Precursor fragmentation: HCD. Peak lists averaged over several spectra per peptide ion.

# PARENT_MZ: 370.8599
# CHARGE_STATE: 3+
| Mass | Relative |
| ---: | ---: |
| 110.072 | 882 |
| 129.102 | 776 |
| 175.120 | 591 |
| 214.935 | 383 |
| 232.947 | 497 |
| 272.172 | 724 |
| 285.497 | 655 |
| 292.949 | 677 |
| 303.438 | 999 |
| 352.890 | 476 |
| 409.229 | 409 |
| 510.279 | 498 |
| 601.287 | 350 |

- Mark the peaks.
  [(175.120, "y1"), (272.172, "y2"), (409.229, "y3"), (510.279, "y4"), (601.287, "b5"), (110.072, "imm H")]

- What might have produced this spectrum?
  1. RDDTLTHPR 99%

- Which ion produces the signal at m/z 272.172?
  Identity of m/z 272.172: y2 - the last 2 residues (PR), charge 1+.

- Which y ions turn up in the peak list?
  y1, y2, y3 and y4.